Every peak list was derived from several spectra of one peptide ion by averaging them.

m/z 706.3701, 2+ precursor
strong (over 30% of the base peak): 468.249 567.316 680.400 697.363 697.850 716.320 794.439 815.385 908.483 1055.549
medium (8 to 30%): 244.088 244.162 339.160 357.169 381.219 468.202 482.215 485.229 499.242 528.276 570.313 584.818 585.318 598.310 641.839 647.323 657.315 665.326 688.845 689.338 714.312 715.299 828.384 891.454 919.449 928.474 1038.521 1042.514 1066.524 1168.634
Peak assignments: y2 +PK at 244.162; y3 +H at 381.219; y4 +S at 468.249; y5 +V at 567.316; y6 +L at 680.400; y7 +N at 794.439; y8 +N at 908.483; y9 +F at 1055.549; y9++ at 528.276; y10 +L at 1168.634; y10++ at 584.818; y11++ +N at 641.839; b2 +EN at 244.088; b3 +L at 357.169; y8-NH3 at 891.454; y9-NH3 at 1038.521; b3-H2O at 339.160; b6-H2O at 714.312; b6-NH3 at 715.299; b7-NH3 at 828.384; parent-H2O++ at 697.363; parent-NH3++ at 697.850; y10++ iso1 at 585.318
Best hit: ENLFNNLVSHPK, very high, 99%
Modified residues: none; Bonds covered: 10 of 11; Residues whose order the peaks leave open: P11-K12

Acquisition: Source species: Zea mays. Fragment ions were generated by CID.